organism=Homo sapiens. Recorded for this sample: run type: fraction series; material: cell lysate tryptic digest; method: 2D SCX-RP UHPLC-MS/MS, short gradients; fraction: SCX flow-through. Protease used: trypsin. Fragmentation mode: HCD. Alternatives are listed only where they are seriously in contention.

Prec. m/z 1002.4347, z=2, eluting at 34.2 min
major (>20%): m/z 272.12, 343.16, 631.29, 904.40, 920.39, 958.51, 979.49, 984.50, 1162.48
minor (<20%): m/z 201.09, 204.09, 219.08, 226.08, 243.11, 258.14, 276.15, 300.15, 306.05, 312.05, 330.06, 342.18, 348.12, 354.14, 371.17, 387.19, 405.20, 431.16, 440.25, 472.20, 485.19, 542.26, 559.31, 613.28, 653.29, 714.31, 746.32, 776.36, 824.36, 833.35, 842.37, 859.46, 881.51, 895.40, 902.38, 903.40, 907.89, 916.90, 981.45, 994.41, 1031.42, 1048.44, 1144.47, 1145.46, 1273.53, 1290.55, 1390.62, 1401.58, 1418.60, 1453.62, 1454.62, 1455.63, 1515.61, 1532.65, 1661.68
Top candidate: [Carbamyl]-EVAENQQNQSSDPEEEK [0.99]
Modifications: carbamylation on the N-terminus; Molecular formula: C78H122N24O38; Monoisotopic mass: 2002.8352 Da; Explained intensity: 61%; Cleavages seen: 13 of 16; From protein: Band 4.1-like protein 2 (EPB41L2, O43491); Protein positions: 29-45; Species: Homo sapiens; Precursor neutral mass: 2002.855 Da
Assigned peaks: y_2 (276.15); y_3 (405.20); y_5 (631.29); y_6 (746.32); y_7 (833.35); y_8 (920.39); y_9 (1048.44); y_10 (1162.48); y_11 (1290.55); y_12 (1418.60); y_13 (1532.65); y_14 (1661.68); b_2 (272.12); b_3 (343.16); b_4 (472.20); b_6 (714.31); b_7 (842.37); y_2-H2O (258.14); y_3-H2O (387.19); y_5-H2O (613.28); y_8-H2O (902.38); y_9-NH3 (1031.42); y_10-H2O (1144.47); y_10-NH3 (1145.46); y_11-NH3 (1273.53); y_12-NH3 (1401.58); y_13-NH3 (1515.61); y_16-NH3++ (907.89); b_7-H2O (824.36); internal-AE (201.09); internal-NQ (243.11); internal-VAE (300.15); internal-NQQ (371.17)